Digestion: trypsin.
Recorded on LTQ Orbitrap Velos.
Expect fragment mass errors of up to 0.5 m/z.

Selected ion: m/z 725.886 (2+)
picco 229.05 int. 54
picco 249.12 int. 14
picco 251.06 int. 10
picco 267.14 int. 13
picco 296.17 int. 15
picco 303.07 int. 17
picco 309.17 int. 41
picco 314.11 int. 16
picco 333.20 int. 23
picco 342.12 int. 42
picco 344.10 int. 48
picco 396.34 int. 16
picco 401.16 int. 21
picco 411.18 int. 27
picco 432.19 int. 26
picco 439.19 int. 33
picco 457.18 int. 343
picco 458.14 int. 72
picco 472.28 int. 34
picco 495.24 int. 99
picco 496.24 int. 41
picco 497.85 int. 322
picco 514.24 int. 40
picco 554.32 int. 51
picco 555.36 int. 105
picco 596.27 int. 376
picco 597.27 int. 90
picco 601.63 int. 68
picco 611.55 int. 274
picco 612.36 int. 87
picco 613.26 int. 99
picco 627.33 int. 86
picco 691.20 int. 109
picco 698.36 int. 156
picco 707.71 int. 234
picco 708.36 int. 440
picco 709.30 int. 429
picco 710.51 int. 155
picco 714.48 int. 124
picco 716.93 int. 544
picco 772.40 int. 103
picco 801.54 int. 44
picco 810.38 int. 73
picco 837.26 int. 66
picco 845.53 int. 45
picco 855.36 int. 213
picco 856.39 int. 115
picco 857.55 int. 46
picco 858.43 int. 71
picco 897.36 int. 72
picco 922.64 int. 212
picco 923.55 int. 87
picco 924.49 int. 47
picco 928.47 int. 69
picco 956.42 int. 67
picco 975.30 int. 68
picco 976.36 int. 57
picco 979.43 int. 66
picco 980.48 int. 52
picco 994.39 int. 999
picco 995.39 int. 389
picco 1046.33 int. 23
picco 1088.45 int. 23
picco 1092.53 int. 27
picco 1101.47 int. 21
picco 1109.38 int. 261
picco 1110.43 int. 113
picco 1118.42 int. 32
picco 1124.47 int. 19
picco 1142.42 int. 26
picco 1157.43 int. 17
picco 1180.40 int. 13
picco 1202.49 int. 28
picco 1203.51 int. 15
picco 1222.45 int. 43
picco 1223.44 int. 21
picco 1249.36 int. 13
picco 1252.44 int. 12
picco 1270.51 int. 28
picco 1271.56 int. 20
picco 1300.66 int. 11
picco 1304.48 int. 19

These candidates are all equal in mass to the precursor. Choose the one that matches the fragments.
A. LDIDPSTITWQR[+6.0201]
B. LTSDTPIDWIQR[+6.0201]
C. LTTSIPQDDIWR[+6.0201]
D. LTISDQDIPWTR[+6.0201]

LDIDPSTITWQR[+6.0201], labeled A.

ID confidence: 0.99
Matched peaks:
ion	m/z
y2	309.17
y3	495.24
y4	596.27
y6	810.38
y7	897.36
y8	994.39
y8++	497.85
y9	1109.38
y9++	555.36
b2	229.05
b3	342.12
b4	457.18
b5	554.32
b8	855.36
b9	956.42
b10	1142.42
b11	1270.51
y9-NH3	1092.53
b4-H2O	439.19
b10-H2O	1124.47
a3	314.11
a6	613.26
a9	928.47
parent-H2O++	716.93
b4 M+1	458.14
y3 M+1	496.24
y4 M+1	597.27
b8 M+1	856.39
y8 M+1	995.39
y9 M+1	1110.43
b11 M+1	1271.56